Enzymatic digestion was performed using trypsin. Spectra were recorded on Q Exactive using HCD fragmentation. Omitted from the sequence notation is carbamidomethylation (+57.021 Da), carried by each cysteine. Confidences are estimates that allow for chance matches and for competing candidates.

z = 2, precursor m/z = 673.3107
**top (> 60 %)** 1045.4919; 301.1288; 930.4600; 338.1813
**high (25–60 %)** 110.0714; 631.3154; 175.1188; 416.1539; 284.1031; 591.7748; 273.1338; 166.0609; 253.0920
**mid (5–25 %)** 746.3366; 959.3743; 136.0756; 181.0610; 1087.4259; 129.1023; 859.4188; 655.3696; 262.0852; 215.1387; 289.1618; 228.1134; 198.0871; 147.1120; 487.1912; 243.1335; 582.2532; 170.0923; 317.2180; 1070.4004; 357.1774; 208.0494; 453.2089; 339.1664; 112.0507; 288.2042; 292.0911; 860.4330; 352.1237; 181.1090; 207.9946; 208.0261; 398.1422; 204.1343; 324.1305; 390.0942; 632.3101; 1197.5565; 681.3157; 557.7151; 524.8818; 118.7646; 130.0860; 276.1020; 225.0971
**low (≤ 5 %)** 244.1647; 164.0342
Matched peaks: 175.1188 -> y1 | 631.3154 -> y5 | 746.3366 -> y6 | 859.4188 -> y7 | 930.4600 -> y8 | 1045.4919 -> y9 | 591.7748 -> y10²⁺ | 301.1288 -> b2 | 416.1539 -> b3 | 487.1912 -> b4 | 398.1422 -> b3-H2O | 273.1338 -> a2 | 225.0971 -> int. HD-CO | 253.0920 -> int. HD | 324.1305 -> int. HDA | 110.0714 -> imm. H | 136.0756 -> imm. Y
Sequence: YHDALDVNNER
Certainty: 0.99
Alternatives: nothing close
PTMs: none
Formula: C56H84N18O21
Calculated monoisotopic mass: 1344.6058 Da
Matched intensity: 55%
Bond coverage: 7 of 10
Precursor neutral mass: 1344.607 Da
Order taken from the database: V7-E10